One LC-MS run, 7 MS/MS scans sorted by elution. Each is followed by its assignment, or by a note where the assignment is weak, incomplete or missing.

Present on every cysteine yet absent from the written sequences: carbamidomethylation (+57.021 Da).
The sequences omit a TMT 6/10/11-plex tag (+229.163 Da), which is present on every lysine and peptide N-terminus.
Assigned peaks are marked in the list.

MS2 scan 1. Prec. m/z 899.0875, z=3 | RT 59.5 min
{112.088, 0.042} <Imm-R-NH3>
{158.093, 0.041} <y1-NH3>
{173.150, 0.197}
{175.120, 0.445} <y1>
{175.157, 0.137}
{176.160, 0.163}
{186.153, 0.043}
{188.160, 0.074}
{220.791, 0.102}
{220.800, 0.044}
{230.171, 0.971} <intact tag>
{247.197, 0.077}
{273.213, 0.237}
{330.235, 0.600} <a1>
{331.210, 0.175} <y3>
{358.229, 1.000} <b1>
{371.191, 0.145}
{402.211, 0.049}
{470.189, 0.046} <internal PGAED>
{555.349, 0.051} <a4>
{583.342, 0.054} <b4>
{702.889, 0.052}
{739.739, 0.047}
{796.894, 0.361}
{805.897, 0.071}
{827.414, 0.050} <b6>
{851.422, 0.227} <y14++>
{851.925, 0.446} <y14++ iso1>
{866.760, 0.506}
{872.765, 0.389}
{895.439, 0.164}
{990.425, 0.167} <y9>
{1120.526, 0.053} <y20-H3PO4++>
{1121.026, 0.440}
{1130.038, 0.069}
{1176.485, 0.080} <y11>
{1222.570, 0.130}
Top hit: QPGAEDS[Phospho]PAKADCCGAPNGVR [0.90]
Modified residues: phosphorylation on S7; Error: +4.1 ppm; Measured neutral mass: 2694.241 Da

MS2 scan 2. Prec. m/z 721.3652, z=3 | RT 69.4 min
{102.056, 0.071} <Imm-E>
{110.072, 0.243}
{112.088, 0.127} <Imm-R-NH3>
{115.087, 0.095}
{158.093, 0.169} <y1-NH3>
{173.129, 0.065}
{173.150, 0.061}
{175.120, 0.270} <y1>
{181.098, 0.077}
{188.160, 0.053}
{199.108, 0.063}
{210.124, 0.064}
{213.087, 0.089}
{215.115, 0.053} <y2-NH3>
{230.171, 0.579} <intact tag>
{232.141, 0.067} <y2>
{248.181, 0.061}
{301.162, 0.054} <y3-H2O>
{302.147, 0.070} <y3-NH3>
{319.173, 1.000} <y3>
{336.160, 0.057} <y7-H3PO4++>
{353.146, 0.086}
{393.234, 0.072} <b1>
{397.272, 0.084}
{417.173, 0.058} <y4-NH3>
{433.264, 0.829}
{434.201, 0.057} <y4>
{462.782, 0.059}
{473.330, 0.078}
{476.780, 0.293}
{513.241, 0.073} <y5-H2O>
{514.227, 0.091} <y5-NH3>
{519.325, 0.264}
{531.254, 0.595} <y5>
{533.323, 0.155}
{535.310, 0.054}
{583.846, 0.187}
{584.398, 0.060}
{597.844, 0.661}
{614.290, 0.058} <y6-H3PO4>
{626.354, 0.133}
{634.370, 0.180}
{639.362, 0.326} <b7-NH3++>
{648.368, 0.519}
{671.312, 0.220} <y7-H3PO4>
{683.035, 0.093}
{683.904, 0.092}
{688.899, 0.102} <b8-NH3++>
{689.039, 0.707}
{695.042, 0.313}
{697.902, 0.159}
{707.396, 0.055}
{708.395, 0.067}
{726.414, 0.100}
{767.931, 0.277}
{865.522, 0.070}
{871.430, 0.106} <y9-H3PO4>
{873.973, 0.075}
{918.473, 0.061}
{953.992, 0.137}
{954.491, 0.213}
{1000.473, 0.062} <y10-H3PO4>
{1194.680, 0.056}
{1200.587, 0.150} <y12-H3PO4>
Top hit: YKNSLETVGT[Phospho]PDSGR [0.90]
Modified residues: phosphorylation on T10; Error: -3.9 ppm; Measured neutral mass: 2161.074 Da

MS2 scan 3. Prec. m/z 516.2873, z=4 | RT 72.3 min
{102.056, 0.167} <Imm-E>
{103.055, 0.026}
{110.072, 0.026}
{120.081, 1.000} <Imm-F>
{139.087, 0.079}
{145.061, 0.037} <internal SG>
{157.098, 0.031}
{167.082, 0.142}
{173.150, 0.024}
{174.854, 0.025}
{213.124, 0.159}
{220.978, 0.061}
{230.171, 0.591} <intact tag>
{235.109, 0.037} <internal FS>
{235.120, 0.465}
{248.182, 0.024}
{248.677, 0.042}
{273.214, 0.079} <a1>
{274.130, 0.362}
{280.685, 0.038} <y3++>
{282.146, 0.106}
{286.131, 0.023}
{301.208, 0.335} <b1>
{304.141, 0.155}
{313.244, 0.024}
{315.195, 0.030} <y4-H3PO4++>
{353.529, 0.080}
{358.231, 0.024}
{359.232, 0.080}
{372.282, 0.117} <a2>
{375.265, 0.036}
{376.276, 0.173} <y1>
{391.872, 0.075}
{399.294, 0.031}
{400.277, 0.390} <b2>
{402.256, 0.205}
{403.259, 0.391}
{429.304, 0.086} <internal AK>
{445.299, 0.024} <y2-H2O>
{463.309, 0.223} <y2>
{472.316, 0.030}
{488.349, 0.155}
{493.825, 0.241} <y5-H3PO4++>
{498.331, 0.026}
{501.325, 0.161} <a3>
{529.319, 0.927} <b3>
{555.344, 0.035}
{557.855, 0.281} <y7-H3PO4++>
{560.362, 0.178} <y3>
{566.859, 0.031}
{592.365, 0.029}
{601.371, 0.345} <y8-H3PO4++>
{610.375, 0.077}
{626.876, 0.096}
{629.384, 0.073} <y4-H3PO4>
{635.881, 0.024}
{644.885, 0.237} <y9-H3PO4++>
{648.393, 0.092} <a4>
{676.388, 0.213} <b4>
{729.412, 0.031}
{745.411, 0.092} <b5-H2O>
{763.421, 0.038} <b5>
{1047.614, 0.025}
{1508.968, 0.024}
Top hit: AVEFSSGAKS[Phospho]PSK [0.99]
Modified residues: phosphorylation on S10; Error: +4.1 ppm; Measured neutral mass: 2061.120 Da

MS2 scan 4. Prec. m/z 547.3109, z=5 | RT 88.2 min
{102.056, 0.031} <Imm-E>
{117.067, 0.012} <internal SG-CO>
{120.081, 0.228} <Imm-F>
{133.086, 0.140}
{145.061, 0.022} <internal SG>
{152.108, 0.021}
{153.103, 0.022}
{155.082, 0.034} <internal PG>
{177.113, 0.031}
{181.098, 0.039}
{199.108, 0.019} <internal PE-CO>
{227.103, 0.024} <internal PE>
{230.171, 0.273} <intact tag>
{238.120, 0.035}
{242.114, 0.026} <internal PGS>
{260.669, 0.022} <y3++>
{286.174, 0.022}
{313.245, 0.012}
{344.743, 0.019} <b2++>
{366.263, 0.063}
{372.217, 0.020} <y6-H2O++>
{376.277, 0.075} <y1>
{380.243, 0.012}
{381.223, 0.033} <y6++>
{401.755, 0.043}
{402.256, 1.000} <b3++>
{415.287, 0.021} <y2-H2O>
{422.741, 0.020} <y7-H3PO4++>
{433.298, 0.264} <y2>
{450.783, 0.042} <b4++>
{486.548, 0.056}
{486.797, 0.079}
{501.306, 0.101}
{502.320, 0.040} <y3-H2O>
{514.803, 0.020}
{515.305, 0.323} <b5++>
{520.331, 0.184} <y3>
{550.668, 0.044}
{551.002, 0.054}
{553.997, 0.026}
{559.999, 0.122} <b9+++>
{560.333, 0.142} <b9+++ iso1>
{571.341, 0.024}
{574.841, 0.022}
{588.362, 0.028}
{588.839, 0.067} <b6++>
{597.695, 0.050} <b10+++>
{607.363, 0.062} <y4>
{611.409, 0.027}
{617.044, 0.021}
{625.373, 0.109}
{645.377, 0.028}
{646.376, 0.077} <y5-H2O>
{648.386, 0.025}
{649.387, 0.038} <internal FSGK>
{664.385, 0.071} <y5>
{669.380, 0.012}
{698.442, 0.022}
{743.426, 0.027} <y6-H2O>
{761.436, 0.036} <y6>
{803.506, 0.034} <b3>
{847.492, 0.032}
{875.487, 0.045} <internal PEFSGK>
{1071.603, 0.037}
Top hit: KTDPEFSGKLT[Phospho]PGSSGK [0.95]
Modified residues: phosphorylation on T11; Error: +7.8 ppm; Measured neutral mass: 2731.518 Da

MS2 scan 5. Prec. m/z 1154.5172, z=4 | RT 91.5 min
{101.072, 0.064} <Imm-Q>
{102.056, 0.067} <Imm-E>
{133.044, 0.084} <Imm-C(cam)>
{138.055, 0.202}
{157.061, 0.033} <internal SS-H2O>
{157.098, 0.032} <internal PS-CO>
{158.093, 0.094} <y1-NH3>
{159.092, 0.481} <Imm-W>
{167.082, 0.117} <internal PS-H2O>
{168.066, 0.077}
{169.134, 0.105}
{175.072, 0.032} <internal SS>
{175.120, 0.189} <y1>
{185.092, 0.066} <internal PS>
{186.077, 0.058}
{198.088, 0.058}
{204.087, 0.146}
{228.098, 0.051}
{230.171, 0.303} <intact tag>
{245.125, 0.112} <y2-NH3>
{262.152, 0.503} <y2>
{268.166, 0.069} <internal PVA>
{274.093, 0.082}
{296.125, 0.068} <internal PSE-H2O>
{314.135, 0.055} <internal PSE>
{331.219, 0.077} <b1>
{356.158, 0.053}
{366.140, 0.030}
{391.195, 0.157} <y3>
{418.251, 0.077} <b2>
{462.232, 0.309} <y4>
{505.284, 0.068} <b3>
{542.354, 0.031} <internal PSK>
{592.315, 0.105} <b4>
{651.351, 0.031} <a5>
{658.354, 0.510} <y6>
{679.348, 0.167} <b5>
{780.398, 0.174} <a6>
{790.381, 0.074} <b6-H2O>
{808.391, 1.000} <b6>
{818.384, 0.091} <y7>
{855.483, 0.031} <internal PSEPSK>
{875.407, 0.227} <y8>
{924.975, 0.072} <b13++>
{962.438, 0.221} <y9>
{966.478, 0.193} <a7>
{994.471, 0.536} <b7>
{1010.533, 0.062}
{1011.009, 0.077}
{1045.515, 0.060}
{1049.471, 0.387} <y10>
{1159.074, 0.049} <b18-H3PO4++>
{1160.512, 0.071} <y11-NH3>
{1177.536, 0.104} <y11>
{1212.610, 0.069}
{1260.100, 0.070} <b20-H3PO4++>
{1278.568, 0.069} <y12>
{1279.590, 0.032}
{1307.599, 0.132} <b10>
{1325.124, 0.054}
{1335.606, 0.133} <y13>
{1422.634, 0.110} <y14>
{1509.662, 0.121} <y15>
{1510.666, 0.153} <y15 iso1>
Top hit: TSSSSEWPSEPSKGNS[Phospho]LDSDECSLSSGTQSSGCPVAESR [0.70] / TSSSSEWPSEPSKGNSLDS[Phospho]DECSLSSGTQSSGCPVAESR [0.10] / TSSSSEWPSEPS[Phospho]KGNSLDSDECSLSSGTQSSGCPVAESR [0.10]
The fragments leave the site open.
Measured neutral mass: 4614.040 Da

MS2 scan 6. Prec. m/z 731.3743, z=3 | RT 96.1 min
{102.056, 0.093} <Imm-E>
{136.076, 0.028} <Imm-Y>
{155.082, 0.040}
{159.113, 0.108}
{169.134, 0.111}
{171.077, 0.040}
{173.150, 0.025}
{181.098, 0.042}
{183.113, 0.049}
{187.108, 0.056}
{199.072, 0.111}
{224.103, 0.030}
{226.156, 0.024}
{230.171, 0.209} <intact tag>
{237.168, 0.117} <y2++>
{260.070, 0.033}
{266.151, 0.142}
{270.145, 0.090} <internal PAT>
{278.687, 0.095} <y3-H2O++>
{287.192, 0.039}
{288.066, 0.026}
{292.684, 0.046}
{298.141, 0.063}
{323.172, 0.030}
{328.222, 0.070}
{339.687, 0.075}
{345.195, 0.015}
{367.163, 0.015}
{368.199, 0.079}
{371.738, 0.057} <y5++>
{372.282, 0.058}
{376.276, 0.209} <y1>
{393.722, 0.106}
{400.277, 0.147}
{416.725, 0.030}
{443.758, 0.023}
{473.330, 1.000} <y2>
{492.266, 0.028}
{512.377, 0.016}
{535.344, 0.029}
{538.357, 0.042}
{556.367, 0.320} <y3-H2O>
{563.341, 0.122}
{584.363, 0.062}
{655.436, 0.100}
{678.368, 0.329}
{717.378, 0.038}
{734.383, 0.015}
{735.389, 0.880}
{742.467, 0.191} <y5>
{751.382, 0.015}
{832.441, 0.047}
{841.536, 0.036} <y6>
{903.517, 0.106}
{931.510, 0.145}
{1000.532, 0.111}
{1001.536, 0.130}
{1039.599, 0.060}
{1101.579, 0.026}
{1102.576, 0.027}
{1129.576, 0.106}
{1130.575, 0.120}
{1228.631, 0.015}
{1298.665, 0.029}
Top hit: SMY[Phospho]DGPVYEVPATPK [0.65] / SMYDGPVY[Phospho]EVPATPK [0.10]
The fragments leave the site open.
Measured neutral mass: 2191.101 Da

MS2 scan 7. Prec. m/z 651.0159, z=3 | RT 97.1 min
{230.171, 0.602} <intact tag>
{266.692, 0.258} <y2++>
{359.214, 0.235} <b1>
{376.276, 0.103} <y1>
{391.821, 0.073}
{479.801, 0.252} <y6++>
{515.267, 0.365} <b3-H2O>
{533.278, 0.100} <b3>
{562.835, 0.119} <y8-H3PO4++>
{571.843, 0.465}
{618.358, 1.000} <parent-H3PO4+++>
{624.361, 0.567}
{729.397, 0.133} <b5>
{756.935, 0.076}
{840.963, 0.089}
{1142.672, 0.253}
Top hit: ESSPVPS[Phospho]PTLDRK [0.65] / ESS[Phospho]PVPSPTLDRK [0.25] / ES[Phospho]SPVPSPTLDRK [0.05]
The fragments leave the site open.
Measured neutral mass: 1950.026 Da

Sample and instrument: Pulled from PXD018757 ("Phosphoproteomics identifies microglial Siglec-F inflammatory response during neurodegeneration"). Species sampled: Mus musculus. Experimental condition: method: TMT labelled, phosphopeptide enrichment, LC-MS/MS. Proteolysis was carried out with trypsin. Peptide fragmentation: HCD.